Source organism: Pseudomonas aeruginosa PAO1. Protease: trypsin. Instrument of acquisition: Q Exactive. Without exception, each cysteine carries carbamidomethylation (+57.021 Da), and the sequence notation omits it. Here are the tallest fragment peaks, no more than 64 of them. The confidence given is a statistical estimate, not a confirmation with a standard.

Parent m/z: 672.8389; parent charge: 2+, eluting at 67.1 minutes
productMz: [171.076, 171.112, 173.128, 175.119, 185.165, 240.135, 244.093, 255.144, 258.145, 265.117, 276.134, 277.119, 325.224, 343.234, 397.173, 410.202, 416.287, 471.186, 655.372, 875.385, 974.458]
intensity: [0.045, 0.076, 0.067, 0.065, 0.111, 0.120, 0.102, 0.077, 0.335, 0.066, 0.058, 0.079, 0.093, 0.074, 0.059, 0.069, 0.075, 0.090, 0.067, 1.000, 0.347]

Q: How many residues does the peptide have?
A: It has 13 residues.

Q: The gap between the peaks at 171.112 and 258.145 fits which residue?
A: Gap: 87.033 | Match: serine (S) | Residue mass: 87.032

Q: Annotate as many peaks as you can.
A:
| m/z | ion |
|---|---|
| 171.112 | b2 |
| 175.119 | y1 |
| 240.135 | b3-H2O |
| 258.145 | b3 |
| 655.372 | b7 |
| 875.385 | y8 |
| 974.458 | y9 |

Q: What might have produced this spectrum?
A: LGSLVGQEEEGAR [confident, 99%]

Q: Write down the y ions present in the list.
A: y1, y8 and y9.